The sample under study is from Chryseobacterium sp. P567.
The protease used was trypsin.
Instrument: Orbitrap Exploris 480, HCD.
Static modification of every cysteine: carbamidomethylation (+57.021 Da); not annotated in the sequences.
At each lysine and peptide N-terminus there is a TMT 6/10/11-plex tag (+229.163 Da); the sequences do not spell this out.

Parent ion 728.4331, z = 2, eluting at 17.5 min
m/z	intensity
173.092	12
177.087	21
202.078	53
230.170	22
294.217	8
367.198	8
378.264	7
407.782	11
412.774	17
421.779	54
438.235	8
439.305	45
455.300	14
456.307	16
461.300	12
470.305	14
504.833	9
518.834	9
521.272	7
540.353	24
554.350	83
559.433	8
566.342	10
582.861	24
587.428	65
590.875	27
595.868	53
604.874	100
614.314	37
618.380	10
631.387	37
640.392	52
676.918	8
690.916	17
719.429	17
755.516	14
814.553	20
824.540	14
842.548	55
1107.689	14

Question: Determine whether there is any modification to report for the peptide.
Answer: Nope.

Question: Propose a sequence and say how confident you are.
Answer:
* KPASPPATATG (prob. 0.99)

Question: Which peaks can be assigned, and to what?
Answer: 177.087 = y2; 614.314 = y7; 587.428 = b1; 755.516 = b3; 842.548 = b4; 470.305 = b5^2+; 518.834 = b6^2+; 1107.689 = b7; 554.350 = b7^2+; 604.874 = b8^2+; 640.392 = b9^2+; 690.916 = b10^2+; 824.540 = b4-H2O; 461.300 = b5-H2O^2+; 595.868 = b8-H2O^2+; 631.387 = b9-H2O^2+; 559.433 = a1; 814.553 = a4; 719.429 = precursor-H2O^2+; 173.092 = internal AT; 367.198 = internal PPAT; 438.235 = internal PPATA; 521.272 = internal PASPPA; 230.170 = tag ion

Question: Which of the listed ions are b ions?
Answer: b1, b3, b4, b5, b6, b7, b8, b9 and b10.

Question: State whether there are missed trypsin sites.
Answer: Missed sites: 0.

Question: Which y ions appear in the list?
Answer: y2 and y7.